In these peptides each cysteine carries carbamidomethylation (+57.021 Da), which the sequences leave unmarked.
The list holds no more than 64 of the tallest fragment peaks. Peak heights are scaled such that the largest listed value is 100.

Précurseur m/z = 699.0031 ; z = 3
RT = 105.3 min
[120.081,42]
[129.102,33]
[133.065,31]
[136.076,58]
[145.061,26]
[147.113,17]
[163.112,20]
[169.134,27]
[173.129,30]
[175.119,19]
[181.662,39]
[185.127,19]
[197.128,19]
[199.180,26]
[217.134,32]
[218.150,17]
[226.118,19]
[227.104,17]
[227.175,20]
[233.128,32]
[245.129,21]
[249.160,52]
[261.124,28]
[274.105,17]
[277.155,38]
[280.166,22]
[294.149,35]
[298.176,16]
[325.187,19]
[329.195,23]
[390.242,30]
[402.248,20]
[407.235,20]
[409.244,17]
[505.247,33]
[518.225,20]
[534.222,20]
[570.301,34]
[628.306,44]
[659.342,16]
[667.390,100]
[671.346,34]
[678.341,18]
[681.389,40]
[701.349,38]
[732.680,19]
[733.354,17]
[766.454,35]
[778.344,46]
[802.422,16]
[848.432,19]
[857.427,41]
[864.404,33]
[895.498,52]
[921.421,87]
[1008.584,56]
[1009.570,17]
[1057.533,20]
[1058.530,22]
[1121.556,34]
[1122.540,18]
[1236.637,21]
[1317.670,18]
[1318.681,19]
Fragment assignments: y1 +K = 147.113 | y2 +M[Oxidation] = 294.149 | y3 +I = 407.235 | y4 +Y = 570.301 | y5 +M = 701.349 | y6 +Y = 864.404 | y7 +G = 921.421 | y9 +TV = 1121.556 | y11 +PV = 1317.670 | y11 2+ = 659.342 | b2 +SG = 145.061 | b3 +E = 274.105 | b5 +PF = 518.225 | b7 +PY = 778.344 | y1-H2O = 129.102 | y7-CH4SO = 857.427 | internal PVT-H2O = 280.166 | internal PVT = 298.176 | internal PFPY = 505.247 | immonium F = 120.081 | immonium Y = 136.076 | y11 iso1 = 1318.681
Top candidate: SGEPFPYPVTVGYMYIM[Oxidation]K (prob. 99%)
Elemental formula: C99H143N19O27S2
Monoisotopic mass: 2093.9842 Da
Mass error: +1.5 ppm
Bond coverage: 12 of 17
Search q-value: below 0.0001
Observed mass: 2093.987 Da
Stretches of unproven order: S1-G2, P4-F5, P6-Y7, P8-V9, T10-V11

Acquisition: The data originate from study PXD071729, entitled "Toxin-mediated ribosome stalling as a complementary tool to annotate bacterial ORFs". The sample analysed here came from Mycobacterium tuberculosis H37Rv. The peptides come from proteins digested with trypsin. Which instrument? Orbitrap Eclipse.